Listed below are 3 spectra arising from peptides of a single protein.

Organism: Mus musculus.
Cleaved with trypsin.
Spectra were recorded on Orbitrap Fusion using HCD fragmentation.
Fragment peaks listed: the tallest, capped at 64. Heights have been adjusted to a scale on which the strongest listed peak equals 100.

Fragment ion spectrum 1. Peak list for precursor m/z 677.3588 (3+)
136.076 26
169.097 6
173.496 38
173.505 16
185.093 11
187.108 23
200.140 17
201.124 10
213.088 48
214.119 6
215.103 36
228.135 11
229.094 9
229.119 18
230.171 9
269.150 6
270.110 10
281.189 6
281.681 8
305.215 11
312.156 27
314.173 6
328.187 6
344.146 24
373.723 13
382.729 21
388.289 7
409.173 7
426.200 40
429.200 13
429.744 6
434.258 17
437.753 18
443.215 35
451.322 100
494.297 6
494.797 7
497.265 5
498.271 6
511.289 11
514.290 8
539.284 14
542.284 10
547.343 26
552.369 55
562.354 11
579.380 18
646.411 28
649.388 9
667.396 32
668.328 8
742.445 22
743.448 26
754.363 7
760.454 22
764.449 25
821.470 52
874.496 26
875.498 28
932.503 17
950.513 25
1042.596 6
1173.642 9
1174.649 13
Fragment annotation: y1 (451.322) | y2 (552.369) | y3 (667.396) | y4 (764.449) | y4^2 (382.729) | y5 (821.470) | y6 (950.513) | b2 (215.103) | b3 (328.187) | b4 (443.215) | b5 (542.284) | b7 (754.363) | y3-H2O (649.388) | y4-H2O^2 (373.723) | y6-H2O (932.503) | a2 (187.108) | a5 (514.290) | internal GPD (270.110) | internal DVP (312.156) | internal DID (344.146) | internal PDVN (426.200) | internal PDVNI (539.284) | internal PDVNIE (668.328) | tag ion (305.215)
Potential peptides:
1) VDIDVPDVNIEGPDTK[TMTpro] - 0.99

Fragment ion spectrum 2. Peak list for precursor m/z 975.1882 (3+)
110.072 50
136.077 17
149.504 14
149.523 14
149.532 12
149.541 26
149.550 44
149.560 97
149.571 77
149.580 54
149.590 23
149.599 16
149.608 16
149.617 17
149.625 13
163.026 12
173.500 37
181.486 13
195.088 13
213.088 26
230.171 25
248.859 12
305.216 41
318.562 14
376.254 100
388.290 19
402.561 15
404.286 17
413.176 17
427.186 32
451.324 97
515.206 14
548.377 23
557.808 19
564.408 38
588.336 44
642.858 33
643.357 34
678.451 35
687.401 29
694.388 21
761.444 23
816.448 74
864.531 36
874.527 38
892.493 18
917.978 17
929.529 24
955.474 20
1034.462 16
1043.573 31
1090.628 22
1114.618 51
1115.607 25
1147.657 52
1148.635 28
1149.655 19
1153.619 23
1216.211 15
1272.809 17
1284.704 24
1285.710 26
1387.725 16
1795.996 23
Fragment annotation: y1 (451.324) | y2 (564.408) | y3 (678.451) | y4 (864.531) | y6 (1090.628) | y7 (1147.657) | y8 (1284.704) | y8^2 (642.858) | b1 (376.254) | b3 (588.336) | b4 (687.401) | b5 (816.448) | b6 (929.529) | b7 (1043.573) | b8 (1114.618) | internal PDVD (427.186) | immonium H (110.072) | tag ion (305.216) | y8^2 iso1 (643.357) | y8 iso1 (1285.710)
Potential peptides:
1) [TMTpro]-APDVQ[Deamidated]LNAPDVDVHGPEWNLK[TMTpro] - 0.99

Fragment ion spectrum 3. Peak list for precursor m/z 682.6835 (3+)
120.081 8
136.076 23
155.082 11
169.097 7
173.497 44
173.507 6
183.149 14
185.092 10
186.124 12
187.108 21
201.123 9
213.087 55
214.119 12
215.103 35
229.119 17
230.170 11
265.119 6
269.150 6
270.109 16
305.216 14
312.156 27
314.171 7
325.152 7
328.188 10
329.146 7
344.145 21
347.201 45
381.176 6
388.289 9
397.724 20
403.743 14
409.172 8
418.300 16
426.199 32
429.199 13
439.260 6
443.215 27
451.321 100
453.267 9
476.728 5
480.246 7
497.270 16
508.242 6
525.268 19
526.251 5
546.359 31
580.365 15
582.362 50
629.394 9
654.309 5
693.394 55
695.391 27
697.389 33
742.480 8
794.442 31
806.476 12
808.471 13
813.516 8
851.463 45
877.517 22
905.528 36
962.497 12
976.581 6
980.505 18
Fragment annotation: y1 (451.321) | y2 (582.362) | y3 (697.389) | y4 (794.442) | y4^2 (397.724) | y5 (851.463) | y6 (980.505) | b2 (215.103) | b3 (328.188) | b4 (443.215) | y6-H2O (962.497) | a2 (187.108) | internal GPD (270.109) | internal DVP (312.156) | internal DVN (329.146) | internal DID (344.145) | internal PDVN (426.199) | internal PDVNV (525.268) | internal PDVNVE (654.309) | tag ion (305.216)
Potential peptides:
1) VDIDVPDVNVEGPDMK[TMTpro] - 0.99

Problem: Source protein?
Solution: AHNAK nucleoprotein (Ahnak, E9Q616).